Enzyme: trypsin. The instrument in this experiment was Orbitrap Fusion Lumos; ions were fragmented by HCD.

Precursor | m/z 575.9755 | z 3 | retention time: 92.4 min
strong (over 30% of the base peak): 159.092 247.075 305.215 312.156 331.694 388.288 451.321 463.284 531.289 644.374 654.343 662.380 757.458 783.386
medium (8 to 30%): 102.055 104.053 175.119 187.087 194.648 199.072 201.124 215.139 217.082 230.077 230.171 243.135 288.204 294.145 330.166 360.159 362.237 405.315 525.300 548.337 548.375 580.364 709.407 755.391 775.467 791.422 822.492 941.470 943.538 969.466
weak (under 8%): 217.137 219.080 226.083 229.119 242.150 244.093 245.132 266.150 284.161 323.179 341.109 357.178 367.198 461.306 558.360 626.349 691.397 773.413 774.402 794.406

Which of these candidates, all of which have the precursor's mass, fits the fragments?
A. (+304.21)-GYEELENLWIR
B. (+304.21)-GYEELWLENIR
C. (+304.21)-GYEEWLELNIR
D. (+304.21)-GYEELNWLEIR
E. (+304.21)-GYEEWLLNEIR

(+304.21)-GYEEWLLNEIR, labeled E. Matched b and y ions per candidate: 7 for A, 10 for B, 10 for C, 7 for D and 12 for E.

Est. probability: 99%
Ion assignments:
175.12: y1
288.20: y2
531.29: y4
266.15: y4(2+)
644.37: y5
757.46: y6
943.54: y7
362.24: b1
525.30: b2
654.34: b3
783.39: b4
969.47: b5
626.35: a3
755.39: a4
941.47: a5
357.18: int LNE
102.06: imm E
159.09: imm W
305.22: intact tag